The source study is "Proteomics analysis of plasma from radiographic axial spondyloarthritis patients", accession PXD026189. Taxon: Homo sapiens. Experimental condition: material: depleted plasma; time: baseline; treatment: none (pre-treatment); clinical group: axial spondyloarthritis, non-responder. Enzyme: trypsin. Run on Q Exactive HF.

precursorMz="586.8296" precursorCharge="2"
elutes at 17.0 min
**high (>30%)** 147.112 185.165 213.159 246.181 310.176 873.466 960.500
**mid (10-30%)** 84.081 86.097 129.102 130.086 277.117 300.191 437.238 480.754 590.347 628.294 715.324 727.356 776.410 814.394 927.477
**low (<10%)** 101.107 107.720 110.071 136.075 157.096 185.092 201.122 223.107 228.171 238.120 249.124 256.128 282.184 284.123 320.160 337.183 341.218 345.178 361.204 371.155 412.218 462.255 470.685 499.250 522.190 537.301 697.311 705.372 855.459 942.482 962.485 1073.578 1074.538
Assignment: VLSPADKTN(deam)VK
Confidence in the match: 99%
Mods: deamidation on N9
Formula: C51H89N13O18
Calculated monoisotopic mass: 1171.6449 Da
Precursor error: -0.2 ppm
Matched intensity: 82%
Bonds covered: 10 of 10
Source protein: Hemoglobin subunit alpha (HBA1, P69905)
Measured neutral mass: 1171.645 Da
Order not fixed by the main ion series: none
Annotation:
ion	m/z
y1	147.112
y2	246.181
y3	361.204
y4	462.255
y5	590.347
y6	705.372
y7	776.410
y8	873.466
y8^2	437.238
y9	960.500
y9^2	480.754
y10	1073.578
y10^2	537.301
b2	213.159
b3	300.191
b9	927.477
y1-H2O	129.102
y1-NH3	130.086
y2-H2O	228.171
y8-H2O	855.459
y9-H2O	942.482
b3-H2O	282.184
a2	185.165
internal SP-CO	157.096
internal SP	185.092
internal LS	201.122
internal SPA-H2O	238.120
internal SPA	256.128
internal PAD	284.123
internal DKT	345.178
internal SPAD	371.155
internal PADK	412.218
internal PADKTN(deam)	628.294
imm K-NH3	84.081
imm L/I	86.097
imm K	101.107